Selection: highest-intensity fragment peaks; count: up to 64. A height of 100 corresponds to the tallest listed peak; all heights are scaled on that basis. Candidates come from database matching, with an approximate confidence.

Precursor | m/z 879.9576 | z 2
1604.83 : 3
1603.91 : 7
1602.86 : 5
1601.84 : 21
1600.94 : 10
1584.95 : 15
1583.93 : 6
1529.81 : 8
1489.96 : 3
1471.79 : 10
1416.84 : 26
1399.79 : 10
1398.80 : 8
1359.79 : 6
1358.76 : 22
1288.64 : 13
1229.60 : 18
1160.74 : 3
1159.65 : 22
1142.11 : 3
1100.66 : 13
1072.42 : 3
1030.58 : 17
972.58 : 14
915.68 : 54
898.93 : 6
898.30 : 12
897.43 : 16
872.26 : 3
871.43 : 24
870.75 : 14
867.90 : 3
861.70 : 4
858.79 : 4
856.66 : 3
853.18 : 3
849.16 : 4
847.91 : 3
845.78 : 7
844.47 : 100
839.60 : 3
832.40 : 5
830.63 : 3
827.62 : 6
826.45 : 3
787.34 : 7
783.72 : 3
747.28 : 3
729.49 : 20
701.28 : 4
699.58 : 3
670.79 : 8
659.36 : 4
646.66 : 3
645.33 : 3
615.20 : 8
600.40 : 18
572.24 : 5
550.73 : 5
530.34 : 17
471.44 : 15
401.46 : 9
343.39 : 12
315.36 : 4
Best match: [TMT6plex]-IQEEDQQEELLR
Reliability: 99%
Modified residues: a TMT 6/10/11-plex tag on the N-terminus | Chemical formula: C71[13C]4H124N19[15N]O28 | Monoisotopic mass: 1757.8998 Da | Error: +0.5 ppm | Intensity explained: 66% | Protein match: Meiosis-specific nuclear structural protein 1 (PAPYR_3544, A0ABQ8UR29) | Residues: 181-192 | Organism: Paratrimastix pyriformis
Fragment annotation:
mz,ion
401.46,y3
530.34,y4
659.36,y5
915.68,y7
1030.58,y8
1159.65,y9
1288.64,y10
1416.84,y11
343.39,b1
471.44,b2
600.40,b3
729.49,b4
844.47,b5
972.58,b6
1100.66,b7
1229.60,b8
1358.76,b9
1471.79,b10
1584.95,b11
1398.80,y11-H2O
1399.79,y11-NH3
826.45,b5-H2O
827.62,b5-NH3
315.36,a1
1160.74,y9 13C
1359.79,b9 13C

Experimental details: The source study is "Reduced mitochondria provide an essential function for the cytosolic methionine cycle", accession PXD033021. The sample was obtained from Paratrimastix pyriformis. Experimental condition: material: cells; tmt channels: differential centrifugation subcellular fractions (LOPIT). Proteolysis: trypsin. MS instrument: Orbitrap Fusion | fragmentation: CID. Fragments were measured at unit resolution, so match them within 0.5 m/z.